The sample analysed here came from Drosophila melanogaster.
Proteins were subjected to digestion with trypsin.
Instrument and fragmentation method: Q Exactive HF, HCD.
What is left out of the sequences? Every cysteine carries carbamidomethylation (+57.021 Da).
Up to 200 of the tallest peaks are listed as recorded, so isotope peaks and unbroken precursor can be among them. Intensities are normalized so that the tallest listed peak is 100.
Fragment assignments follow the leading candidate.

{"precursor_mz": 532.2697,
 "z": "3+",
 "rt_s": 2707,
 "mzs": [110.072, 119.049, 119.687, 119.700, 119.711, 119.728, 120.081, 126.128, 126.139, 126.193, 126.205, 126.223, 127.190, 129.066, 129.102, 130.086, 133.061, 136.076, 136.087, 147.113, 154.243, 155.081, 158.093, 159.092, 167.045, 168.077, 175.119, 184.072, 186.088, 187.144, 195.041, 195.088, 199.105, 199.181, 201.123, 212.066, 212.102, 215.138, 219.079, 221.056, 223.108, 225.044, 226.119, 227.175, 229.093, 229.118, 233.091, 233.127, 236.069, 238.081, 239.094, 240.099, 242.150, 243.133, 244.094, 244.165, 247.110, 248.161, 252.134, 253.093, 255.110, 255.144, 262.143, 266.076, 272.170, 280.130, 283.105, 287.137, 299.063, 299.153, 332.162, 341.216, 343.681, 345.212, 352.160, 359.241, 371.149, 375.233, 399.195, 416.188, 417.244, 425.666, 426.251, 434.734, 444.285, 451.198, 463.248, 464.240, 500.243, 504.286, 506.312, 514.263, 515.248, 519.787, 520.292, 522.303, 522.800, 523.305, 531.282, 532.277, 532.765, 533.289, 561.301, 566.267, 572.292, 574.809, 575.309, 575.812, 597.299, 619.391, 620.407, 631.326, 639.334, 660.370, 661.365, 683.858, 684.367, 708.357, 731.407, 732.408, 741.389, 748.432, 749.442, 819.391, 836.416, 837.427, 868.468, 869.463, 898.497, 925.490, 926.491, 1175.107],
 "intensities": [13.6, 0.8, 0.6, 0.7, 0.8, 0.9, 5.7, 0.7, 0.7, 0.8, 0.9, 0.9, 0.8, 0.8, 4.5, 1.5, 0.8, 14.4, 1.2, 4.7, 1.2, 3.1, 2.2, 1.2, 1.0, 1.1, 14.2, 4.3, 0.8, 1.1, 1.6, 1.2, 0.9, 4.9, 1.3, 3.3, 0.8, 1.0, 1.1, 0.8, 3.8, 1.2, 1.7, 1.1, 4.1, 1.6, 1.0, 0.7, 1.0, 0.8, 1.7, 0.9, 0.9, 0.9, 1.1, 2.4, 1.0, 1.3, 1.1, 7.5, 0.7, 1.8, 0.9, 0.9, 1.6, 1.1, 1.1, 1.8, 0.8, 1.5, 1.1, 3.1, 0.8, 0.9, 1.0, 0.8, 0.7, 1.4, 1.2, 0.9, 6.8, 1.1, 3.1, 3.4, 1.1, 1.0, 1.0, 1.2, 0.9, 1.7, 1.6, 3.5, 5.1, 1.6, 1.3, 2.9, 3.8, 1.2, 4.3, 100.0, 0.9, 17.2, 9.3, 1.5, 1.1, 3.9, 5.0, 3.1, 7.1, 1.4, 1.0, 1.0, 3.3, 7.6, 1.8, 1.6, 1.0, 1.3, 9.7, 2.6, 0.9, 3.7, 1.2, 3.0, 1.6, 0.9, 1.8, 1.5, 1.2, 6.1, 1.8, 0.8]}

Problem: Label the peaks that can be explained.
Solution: 175.119 is y1, 375.233 is y3, 504.286 is y4, 561.301 is y5, 660.370 is y6, 731.407 is y7, 868.468 is y8, 434.734 is y8²⁺, 925.490 is y9, 463.248 is y9²⁺, 519.787 is y10²⁺, 683.858 is y13²⁺, 229.093 is b2, 158.093 is y1-NH3, 574.809 is y11-H2O²⁺, 575.309 is y11-NH3²⁺, 639.334 is y12-H2O²⁺, 212.066 is b2-NH3, 283.105 is b3-NH3, 110.072 is immonium H, 520.292 is y10²⁺ iso1, 575.812 is y11-NH3²⁺ iso1, 732.408 is y7 iso1, 926.491 is y9 iso1

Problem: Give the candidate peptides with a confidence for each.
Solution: NNAEQLGHAVGEISR
Confidence: 99%
Could also be: none close